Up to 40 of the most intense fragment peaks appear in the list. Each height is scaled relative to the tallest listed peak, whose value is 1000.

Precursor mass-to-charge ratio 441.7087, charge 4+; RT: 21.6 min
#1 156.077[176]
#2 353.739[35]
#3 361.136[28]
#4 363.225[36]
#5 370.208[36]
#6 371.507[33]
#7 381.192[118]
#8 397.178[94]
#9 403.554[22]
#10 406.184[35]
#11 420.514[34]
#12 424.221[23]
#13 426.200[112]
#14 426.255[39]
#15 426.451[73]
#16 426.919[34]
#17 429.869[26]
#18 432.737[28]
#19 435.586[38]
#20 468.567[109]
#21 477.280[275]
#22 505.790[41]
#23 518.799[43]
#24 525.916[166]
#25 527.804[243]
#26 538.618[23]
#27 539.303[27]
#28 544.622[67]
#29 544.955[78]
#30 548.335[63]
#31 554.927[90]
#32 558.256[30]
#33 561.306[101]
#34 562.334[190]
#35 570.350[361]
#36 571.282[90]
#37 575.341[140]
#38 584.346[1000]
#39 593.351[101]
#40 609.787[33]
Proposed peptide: TSGDGKPAHKDFGHFY, 0.90
Molecular formula: C80H110N22O24 | Precursor error: -0.4 ppm | Share of listed intensity explained: 13% | Organism: Chlamydomonas reinhardtii | Observed mass: 1762.806 Da
Identified fragments: 361.136: b4, 426.200: b9++, 468.567: y12+++, 525.916: y14+++, 554.927: y15+++, 609.787: y10++

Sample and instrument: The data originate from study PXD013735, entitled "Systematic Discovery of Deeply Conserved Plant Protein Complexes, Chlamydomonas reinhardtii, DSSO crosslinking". The specimen is from Chlamydomonas reinhardtii. For digestion, chymotrypsin was used. Instrument and fragmentation method: Orbitrap Fusion Lumos, CID.